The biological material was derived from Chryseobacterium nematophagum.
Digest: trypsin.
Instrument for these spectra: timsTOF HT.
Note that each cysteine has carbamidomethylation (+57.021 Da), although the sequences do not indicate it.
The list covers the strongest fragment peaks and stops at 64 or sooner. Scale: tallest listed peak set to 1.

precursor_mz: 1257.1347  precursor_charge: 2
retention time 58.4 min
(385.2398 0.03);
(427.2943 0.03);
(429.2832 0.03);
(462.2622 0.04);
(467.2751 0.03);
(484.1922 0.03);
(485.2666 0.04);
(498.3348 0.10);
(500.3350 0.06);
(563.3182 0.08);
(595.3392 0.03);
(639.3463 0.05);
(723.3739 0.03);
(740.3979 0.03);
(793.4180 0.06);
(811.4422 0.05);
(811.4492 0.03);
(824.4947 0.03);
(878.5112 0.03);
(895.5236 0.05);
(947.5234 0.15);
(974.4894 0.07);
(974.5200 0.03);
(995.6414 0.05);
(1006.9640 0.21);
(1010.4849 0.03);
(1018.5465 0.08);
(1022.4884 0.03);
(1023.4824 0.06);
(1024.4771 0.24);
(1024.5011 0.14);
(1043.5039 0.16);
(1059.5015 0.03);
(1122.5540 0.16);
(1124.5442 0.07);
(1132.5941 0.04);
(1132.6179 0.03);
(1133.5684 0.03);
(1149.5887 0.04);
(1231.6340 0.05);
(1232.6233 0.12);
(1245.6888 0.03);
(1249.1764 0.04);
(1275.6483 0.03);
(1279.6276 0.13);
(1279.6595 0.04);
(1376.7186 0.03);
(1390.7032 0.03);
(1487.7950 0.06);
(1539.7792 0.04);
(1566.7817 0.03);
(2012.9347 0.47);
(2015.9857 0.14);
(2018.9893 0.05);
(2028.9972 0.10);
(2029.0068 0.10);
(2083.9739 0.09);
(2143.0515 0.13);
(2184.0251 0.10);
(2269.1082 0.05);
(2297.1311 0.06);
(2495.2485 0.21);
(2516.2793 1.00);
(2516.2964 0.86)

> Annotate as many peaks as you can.
  462.2622 y_4
  485.2666 b_5
  563.3182 y_5
  639.3463 b_7
  723.3739 b_8-NH3
  740.3979 b_8
  793.4180 b_9-H2O
  811.4422 b_9
  947.5234 y_9
  974.4894 b_10
  1018.5465 y_10
  1122.5540 y_22²⁺
  1132.5941 y_12
  1245.6888 y_13
  1376.7186 y_14
  1539.7792 y_15
  1566.7817 b_16
  2029.0068 y_20
  2143.0515 y_21

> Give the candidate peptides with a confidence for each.
LGVTNPGTAYYMLGGAGLDVTSVTR
Match probability: 0.99
Other candidates: none